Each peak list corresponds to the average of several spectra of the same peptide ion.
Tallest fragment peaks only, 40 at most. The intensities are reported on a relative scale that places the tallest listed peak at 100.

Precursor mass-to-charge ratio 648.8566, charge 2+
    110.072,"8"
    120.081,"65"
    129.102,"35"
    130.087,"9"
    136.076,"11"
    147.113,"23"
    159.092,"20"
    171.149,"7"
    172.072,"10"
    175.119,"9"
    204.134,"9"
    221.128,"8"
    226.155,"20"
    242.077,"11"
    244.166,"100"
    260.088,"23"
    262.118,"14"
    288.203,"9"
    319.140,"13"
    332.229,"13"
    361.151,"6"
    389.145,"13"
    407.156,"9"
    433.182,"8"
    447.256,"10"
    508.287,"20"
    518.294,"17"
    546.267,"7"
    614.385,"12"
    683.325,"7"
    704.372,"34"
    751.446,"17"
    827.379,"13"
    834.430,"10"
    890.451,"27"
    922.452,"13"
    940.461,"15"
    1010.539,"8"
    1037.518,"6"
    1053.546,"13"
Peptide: (+43.01)-GAFNLHGSLLPK
How sure: 0.99
Alternative assignments: -
Formula: C59H93N17O16 | Intensity explained: 59% | Source protein: Bifunctional polymyxin resistance protein ArnA (arnA, P77398)
Assignments: 244.17 -> y2, 120.08 -> imm F, 129.10 -> y1-H2O, 147.11 -> y1, 226.16 -> y2-H2O, 751.45 -> y7, 940.46 -> b9, 262.12 -> internal FN, 922.45 -> b9-H2O, 1053.55 -> b10, 827.38 -> b8, 319.14 -> b3, 614.39 -> y6, 172.07 -> b2, 130.09 -> y1-NH3, 433.18 -> b4, 110.07 -> imm H, 683.33 -> b6, 546.27 -> b5

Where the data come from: Organism: Escherichia coli. These are HCD spectra.